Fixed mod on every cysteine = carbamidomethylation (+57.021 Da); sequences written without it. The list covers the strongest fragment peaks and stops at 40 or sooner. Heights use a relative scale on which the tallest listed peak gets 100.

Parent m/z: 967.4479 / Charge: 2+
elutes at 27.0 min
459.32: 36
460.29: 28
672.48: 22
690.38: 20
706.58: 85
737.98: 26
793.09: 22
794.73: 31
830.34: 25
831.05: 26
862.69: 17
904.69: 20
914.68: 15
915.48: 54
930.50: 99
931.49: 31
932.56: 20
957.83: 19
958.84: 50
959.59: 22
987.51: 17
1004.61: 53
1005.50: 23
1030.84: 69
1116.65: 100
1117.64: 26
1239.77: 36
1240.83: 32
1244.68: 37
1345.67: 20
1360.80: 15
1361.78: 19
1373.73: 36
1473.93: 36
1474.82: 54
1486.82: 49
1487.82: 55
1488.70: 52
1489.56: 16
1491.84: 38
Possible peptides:
* CADTLEKWPEDEAELK: very high
Calculated monoisotopic mass: 1932.8775 Da
Error: +1.9 ppm
Backbone bonds with an ion: 8 of 15
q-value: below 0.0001
Precursor neutral mass: 1932.881 Da
Order not shown by the fragments: C1-D3, P9-D11, A13-K16
Fragment annotation:
- b6-H2O, 672.48
- b6, 690.38
- b12++, 737.98
- y13++, 794.73
- y8, 930.50
- y8 M+1, 931.49
- precursor-H2O++, 958.84
- b8-NH3, 987.51
- b8, 1004.61
- b8 M+1, 1005.50
- y9, 1116.65
- y9 M+1, 1117.64
- y10, 1244.68
- b11, 1345.67
- y11, 1373.73
- b12, 1474.82
- y12, 1486.82
- y12 M+1, 1487.82

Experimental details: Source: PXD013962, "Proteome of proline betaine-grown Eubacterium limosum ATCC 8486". Organism of origin: Eubacterium limosum. Anaerobic cultures harvested at OD600 0.45; cryogrinding, RIPA and urea/thiourea lysis, TCA precipitation, trypsin digestion; 2D LC (high-pH C18, 8 fractions, then low-pH C18) on Orbitrap Fusion with CID/ETD ion-trap MS2. Experimental condition: strain: ATCC 8486; material: cells; medium: defined medium with 50 mM proline betaine; treatment: growth substrate proline betaine. Proteins were subjected to digestion with trypsin. Spectra from Orbitrap Fusion. The fragment scans are low resolution (about ±0.5 m/z).